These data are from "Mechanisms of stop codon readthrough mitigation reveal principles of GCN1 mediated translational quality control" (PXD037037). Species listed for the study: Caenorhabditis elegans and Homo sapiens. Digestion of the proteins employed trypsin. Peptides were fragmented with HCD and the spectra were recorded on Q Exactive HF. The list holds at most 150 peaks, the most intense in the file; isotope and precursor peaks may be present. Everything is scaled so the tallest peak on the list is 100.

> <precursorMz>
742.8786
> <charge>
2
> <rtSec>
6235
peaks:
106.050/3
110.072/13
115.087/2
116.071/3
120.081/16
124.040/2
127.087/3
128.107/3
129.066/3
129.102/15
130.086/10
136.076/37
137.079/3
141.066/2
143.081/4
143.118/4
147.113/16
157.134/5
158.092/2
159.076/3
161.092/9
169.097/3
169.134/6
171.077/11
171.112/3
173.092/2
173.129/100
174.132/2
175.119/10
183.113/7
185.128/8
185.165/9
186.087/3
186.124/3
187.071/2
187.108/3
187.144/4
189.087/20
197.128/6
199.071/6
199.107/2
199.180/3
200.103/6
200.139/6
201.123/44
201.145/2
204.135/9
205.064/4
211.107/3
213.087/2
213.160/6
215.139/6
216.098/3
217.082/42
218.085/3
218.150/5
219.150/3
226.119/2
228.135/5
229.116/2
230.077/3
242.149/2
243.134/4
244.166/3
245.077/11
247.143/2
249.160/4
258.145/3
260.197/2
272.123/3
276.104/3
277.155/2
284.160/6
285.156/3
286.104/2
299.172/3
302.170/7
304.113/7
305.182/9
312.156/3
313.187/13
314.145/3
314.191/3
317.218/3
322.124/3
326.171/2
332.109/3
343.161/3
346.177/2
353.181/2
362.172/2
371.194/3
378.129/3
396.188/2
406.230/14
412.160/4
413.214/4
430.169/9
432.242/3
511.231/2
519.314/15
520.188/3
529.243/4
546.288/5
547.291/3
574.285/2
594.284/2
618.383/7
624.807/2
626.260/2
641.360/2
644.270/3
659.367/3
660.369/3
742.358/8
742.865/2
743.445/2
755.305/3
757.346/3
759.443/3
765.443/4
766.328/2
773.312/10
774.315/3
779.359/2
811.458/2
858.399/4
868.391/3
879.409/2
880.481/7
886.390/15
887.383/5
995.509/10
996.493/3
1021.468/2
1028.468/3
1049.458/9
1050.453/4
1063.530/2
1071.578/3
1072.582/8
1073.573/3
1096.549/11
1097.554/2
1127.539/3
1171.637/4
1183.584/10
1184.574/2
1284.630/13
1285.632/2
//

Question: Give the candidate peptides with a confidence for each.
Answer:
  SITSTDDFVLTSAK | 99%

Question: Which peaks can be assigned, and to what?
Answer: a(2) at 173.129 | b(2) at 201.123 | y(1) at 147.113 | immonium F at 120.081 | y(5) at 519.314 | y(1)-H2O at 129.102 | y(4) at 406.230 | y(12) at 1284.630 | y(10) at 1096.549 | y(1)-NH3 at 130.086 | y(11) at 1183.584 | y(9) at 995.509 | y(3) at 305.182 | y(6) at 618.383 | internal-STD at 304.113 | b(2)-H2O at 183.113 | y(8) at 880.481 | b(3) at 302.170 | y(2)-H2O at 200.139 | b(3)-H2O at 284.160 | y(2) at 218.150 | y(7) at 765.443 | internal-TDD at 332.109 | internal-DDF at 378.129 | b(4)-H2O at 371.194 | a(2) iso1 at 174.132 | internal-DFV at 362.172 | y(2)-H2O iso1 at 201.145 | internal-STD-H2O at 286.104 | y(10) iso1 at 1097.554 | y(12) iso1 at 1285.632